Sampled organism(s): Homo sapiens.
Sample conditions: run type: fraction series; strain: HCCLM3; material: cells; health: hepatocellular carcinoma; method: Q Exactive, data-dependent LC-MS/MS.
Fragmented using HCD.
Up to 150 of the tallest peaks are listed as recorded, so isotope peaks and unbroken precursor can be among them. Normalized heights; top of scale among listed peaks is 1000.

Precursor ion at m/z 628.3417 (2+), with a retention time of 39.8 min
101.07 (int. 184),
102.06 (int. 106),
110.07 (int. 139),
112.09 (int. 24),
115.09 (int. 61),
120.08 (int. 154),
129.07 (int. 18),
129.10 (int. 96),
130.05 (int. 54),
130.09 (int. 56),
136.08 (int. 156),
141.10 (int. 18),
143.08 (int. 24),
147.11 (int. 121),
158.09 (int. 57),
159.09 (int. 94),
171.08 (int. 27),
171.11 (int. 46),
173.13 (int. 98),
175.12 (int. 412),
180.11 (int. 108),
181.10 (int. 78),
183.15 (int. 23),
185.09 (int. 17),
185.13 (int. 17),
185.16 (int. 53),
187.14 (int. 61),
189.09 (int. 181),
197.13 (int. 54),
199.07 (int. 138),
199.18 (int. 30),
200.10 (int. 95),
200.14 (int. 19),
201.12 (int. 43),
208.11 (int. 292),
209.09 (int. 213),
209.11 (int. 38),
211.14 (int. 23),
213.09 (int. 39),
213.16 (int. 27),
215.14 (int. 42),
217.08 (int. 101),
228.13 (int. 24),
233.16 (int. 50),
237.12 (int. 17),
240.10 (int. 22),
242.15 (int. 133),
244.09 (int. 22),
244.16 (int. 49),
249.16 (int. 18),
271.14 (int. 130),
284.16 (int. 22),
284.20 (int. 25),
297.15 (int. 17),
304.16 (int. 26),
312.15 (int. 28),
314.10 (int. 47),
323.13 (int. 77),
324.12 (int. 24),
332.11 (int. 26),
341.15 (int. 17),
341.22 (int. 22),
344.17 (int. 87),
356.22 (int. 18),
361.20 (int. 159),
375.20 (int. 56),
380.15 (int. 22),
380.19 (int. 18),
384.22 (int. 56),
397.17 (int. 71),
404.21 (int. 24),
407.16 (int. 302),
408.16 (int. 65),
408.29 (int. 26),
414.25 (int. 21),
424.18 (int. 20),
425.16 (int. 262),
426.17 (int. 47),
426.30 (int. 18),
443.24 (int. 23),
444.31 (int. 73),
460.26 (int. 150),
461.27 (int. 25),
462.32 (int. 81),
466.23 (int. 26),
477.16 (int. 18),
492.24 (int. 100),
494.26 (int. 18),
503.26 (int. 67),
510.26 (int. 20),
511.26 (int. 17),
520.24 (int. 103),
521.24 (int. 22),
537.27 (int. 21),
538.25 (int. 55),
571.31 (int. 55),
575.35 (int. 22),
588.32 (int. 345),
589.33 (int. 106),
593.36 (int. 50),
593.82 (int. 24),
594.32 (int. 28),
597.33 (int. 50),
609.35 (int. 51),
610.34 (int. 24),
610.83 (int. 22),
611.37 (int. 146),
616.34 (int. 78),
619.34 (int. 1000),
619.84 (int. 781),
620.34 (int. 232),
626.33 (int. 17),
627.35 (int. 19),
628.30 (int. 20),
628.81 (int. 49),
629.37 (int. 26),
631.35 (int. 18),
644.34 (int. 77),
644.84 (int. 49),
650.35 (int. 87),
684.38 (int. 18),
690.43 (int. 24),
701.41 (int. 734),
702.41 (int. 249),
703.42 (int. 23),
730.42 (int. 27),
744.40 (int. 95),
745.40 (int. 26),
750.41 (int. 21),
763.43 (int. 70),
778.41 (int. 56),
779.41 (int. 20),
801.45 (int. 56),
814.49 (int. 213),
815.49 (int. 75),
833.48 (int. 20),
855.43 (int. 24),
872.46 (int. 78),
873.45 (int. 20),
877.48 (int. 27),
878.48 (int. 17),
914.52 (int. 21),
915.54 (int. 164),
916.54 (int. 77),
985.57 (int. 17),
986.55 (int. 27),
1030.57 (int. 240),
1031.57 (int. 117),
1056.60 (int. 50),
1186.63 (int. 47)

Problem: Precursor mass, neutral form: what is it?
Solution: 1254.669 Da, found by subtracting 1.00728 from the m/z and multiplying the difference by 2.

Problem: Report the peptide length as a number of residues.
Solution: Length: 10 residues.

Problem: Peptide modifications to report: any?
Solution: Modifications to report: none.

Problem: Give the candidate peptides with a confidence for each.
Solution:
1. QPDTIIQVWR (0.99)

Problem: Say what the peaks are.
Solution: a1 101.07, imm R-NH3 112.09, y1-NH3 158.09, imm W 159.09, y1 175.12, int(PD-CO) 185.09, int(TI-CO) 187.14, int(DT-CO) 189.09, int(TI-H2O) 197.13, int(DT-H2O) 199.07, int(QV-CO) 200.14, b2-H2O 208.11, b2-NH3 209.09, b2-H2O isotope 209.11, int(PD) 213.09, int(TI) 215.14, int(DT) 217.08, int(QV) 228.13, int(IQ) 242.15, b3-H2O 323.13, b3-NH3 324.12, b3 341.15, int(IQV) 341.22, y2-NH3 344.17, y2 361.20, b4-H2O 424.18, b4-NH3 425.16, b4-NH3 isotope 426.17, y3-NH3 443.24, y3 460.26, y3 isotope 461.27, b5-H2O 537.27, b5-NH3 538.25, y4 588.32, y4 isotope 589.33, parent-H2O++ 619.34, parent-H2O++ isotope 619.84, parent-H2O++ 2nd isotope 620.34, b6-H2O 650.35, y5-NH3 684.38, y5 701.41, y5 isotope 702.41, y5 2nd isotope 703.42, b7-H2O 778.41, b7-H2O isotope 779.41, y6 814.49, y6 isotope 815.49, b8-H2O 877.48, b8-H2O isotope 878.48, y7 915.54, y7 isotope 916.54, y8 1030.57, y8 isotope 1031.57

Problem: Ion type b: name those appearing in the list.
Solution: b3.